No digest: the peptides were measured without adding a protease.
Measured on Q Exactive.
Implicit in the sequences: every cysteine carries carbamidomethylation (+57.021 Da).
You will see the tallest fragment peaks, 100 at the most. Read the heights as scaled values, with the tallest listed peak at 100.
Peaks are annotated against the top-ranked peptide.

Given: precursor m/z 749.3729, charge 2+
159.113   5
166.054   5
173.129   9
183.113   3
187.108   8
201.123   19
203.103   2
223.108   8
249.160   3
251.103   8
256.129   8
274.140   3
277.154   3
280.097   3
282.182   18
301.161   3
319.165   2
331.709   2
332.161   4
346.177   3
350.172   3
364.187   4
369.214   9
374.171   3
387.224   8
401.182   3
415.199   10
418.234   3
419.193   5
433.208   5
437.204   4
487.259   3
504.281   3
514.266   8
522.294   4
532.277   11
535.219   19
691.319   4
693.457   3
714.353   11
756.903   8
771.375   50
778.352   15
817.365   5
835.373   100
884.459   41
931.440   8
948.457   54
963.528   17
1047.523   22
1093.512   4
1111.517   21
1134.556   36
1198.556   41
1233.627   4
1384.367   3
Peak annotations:
  166.05 y1 +M(+15.99)
  280.10 y2 +N
  535.22 y5 +PAS
  691.32 y6 +R
  778.35 y7 +S
  835.37 y8 +G
  948.46 y9 +I
  1111.52 y10 +Y
  1198.56 y11 +S
  201.12 b2 +LS
  387.22 b4 +VS
  963.53 b9
  714.35 y7-CH4SO
  771.38 y8-CH4SO
  817.37 y8-H2O
  884.46 y9-CH4SO
  1047.52 y10-CH4SO
  1093.51 y10-H2O
  1134.56 y11-CH4SO
  1233.63 y12-CH4SO
  183.11 b2-H2O
  282.18 b3-H2O
  369.21 b4-H2O
  532.28 b5-H2O
  173.13 a2
  159.11 internal-SV-CO
  187.11 internal-SV
  223.11 internal-SY-CO
  249.16 internal-YI-CO
  251.10 internal-SY
  256.13 internal-PAS
  274.14 internal-SVS
  277.15 internal-YI
  301.16 internal-GSR
  332.16 internal-VSY-H2O
  346.18 internal-SYI-H2O
  350.17 internal-VSY
  364.19 internal-SYI
  437.20 internal-SVSY
Shortlist:
1) LSVSYIGSRPASNM(+15.99)	very strong
Modifications: oxidation on M14
Formula: C63H104N18O22S
Calculated mass: 1496.7293 Da
Error: +1.3 ppm
Explained intensity: 89%
Bonds covered: 10 of 13
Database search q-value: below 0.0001
Protein match: Alpha-2-macroglobulin (A2M, Q7SIH1)
Observed mass: 1496.731 Da
Stretches of unproven order: L1-S2, P10-S12